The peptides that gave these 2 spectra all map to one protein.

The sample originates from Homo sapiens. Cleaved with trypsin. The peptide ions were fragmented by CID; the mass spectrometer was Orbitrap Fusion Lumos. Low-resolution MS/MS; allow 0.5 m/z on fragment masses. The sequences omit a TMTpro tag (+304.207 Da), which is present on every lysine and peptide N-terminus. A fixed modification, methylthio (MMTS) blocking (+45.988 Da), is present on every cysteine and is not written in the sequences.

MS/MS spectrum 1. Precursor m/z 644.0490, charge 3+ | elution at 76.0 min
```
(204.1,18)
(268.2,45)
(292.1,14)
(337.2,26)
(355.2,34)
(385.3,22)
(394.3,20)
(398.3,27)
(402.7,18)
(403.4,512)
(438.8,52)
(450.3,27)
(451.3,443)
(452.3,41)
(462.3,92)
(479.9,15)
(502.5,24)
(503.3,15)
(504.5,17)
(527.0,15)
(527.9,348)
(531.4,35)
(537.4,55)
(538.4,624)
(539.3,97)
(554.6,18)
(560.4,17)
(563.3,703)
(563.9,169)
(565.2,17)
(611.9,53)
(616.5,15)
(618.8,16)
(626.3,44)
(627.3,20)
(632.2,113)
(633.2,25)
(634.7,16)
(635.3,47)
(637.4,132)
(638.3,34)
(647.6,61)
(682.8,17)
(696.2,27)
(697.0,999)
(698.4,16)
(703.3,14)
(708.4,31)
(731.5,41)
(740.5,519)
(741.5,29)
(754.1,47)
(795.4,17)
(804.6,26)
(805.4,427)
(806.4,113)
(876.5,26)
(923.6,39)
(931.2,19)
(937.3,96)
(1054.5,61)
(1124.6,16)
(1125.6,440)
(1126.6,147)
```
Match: TLIYQMAPAVSK, probability 99%
What each peak is: 451.3: y1; 538.4: y2; 637.4: y3; 708.4: y4; 805.4: y5; 403.4: y5^2; 876.5: y6; 438.8: y6^2; 632.2: b3; 923.6: b5; 462.3: b5^2; 1054.5: b6; 527.9: b6^2; 1125.6: b7; 563.3: b7^2; 611.9: b8^2; 647.6: b9^2; 697.0: b10^2; 740.5: b11^2; 754.1: y11-18^2; 731.5: b11-18^2; 452.3: y1 iso1; 539.3: y2 iso1; 633.2: b3 iso1; 806.4: y5 iso1; 1126.6: b7 iso1

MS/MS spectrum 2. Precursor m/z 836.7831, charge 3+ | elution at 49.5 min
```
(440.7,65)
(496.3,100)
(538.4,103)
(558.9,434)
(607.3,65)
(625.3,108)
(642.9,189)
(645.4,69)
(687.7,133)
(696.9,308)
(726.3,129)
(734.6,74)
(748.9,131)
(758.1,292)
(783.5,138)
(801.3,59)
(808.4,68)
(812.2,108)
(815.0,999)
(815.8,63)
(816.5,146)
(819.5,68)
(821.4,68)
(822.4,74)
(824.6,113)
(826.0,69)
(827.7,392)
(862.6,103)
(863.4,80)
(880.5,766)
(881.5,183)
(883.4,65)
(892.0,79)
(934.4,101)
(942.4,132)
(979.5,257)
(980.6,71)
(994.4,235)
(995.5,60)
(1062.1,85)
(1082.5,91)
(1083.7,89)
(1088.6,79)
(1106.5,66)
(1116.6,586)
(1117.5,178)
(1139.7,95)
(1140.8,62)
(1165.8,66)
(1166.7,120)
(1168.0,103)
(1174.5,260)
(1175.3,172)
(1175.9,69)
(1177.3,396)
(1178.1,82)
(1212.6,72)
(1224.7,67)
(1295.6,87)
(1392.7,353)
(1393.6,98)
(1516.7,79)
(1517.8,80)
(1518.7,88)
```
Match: GIGLGNYHPATENPGTSSK, probability 99%
What each peak is: 538.4: y2; 625.3: y3; 726.3: y4; 783.5: y5; 880.5: y6; 440.7: y6^2; 994.4: y7; 1224.7: y9; 1295.6: y10; 1392.7: y11; 696.9: y11^2; 645.4: b4; 816.5: b6; 979.5: b7; 1116.6: b8; 558.9: b8^2; 642.9: b10^2; 758.1: b12^2; 815.0: b13^2; 892.0: b15^2; 942.4: b16^2; 1106.5: y8-17; 748.9: b12-18^2; 1088.6: a8; 881.5: y6 iso1; 980.6: b7 iso1; 995.5: y7 iso1; 1117.5: b8 iso1; 1393.6: y11 iso1

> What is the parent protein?
Adenomatous polyposis coli protein (APC, P25054).